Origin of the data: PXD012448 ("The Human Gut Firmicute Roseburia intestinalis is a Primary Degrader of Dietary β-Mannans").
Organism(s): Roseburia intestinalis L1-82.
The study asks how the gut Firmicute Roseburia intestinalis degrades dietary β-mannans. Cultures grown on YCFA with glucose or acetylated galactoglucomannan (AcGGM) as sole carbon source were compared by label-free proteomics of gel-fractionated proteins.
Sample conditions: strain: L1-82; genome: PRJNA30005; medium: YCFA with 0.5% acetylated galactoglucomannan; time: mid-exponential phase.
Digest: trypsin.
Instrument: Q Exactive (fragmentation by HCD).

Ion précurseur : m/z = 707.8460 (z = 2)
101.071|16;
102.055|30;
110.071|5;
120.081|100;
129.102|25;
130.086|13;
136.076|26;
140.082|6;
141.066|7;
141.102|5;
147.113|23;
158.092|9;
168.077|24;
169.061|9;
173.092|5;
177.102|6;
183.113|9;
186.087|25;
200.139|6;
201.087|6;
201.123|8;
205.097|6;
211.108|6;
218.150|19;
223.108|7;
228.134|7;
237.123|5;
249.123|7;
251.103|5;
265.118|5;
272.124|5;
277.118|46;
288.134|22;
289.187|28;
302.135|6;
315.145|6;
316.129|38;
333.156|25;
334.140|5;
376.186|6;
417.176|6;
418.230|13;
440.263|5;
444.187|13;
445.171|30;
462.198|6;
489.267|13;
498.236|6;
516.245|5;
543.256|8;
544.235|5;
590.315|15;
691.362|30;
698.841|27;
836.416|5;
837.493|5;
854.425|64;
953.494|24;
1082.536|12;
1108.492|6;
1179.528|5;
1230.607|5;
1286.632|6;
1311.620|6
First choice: QGFEVYTTAEAAK (prob. 99%)
Modifications: none | Calculated mass: 1413.6776 Da | Intensity explained: 88% | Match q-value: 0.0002 | Source protein: Ketol-acid reductoisomerase (NADP(+)) (ilvC, C7GFH3) | Protein's organism: Roseburia intestinalis | Neutral mass: 1413.677 Da | Residues the ladder does not order: none
Assignments: 101.07 a1; 102.06 imm. E; 120.08 imm. F; 129.10 y1-H2O; 130.09 y1-NH3; 136.08 imm. Y; 147.11 y1; 158.09 a2; 168.08 b2-H2O; 169.06 b2-NH3; 173.09 internal TA; 177.10 internal GF-CO; 186.09 b2; 200.14 y2-H2O; 201.09 internal AE; 201.12 y2-NH3; 205.10 internal GF; 218.15 y2; 237.12 internal YT-CO; 249.12 internal FE-CO; 265.12 internal YT; 272.12 internal AEA; 277.12 internal FE; 289.19 y3; 302.14 internal TAE; 315.15 b3-H2O; 316.13 b3-NH3; 333.16 b3; 334.14 internal GFE; 376.19 internal FEV; 418.23 y4; 444.19 b4-H2O; 445.17 b4-NH3; 462.20 b4; 489.27 y5; 543.26 b5-H2O; 544.24 b5-NH3; 590.32 y6; 691.36 y7; 698.84 precursor-H2O^2; 836.42 y8-H2O; 854.43 y8; 953.49 y9; 1082.54 y10; 1108.49 b10-H2O; 1179.53 b11-H2O; 1286.63 y12